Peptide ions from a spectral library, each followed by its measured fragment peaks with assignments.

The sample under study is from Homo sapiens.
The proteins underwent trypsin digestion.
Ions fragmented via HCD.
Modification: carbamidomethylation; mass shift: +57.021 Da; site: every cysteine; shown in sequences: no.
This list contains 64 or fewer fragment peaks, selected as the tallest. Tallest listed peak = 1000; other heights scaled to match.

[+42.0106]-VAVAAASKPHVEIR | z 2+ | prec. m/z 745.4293
110.072:17 = immonium H
114.092:33 = a1
129.103:94
142.086:67 = b1
143.118:57 = int. AV-CO
171.113:53 = int. AV
175.119:104 = y1
213.124:563 = b2
216.135:55 = int. SK
234.125:13
235.120:48 = int. PH
242.151:75 = int. AVA
243.134:13 = int. EI
251.151:15
283.142:12
284.197:193 = a3
287.172:14 = int. ASK
288.203:287 = y2
301.154:14
301.189:70
310.176:19
312.192:700 = b3
376.219:15
381.215:51
382.213:31
383.229:687 = b4
413.145:14
417.247:70 = y3
452.253:20
453.252:31
454.267:507 = b5
473.237:31
483.287:14
483.782:13
516.317:54 = y4
518.800:79 = y9^2
525.304:200 = b6
554.319:115 = y10^2
589.836:159 = y11^2
602.280:54
612.339:20 = b7
639.371:116 = y12^2
653.374:53 = y5
674.890:158 = y13^2
715.362:60
733.403:14 = y6-NH3
736.420:52 = precursor-H2O^2
736.924:52 = precursor-H2O^2 isotope
750.426:1000 = y6
820.432:13
878.522:188 = y7
891.474:16
929.497:33
948.526:12 = y8-NH3
965.555:477 = y8
1005.517:13
1036.592:410 = y9
1107.631:430 = y10
1161.653:12
1178.666:536 = y11
1190.560:15
1202.666:65 = b12
1241.571:13
1277.741:45 = y12
Assignment confidence: near certain, 99%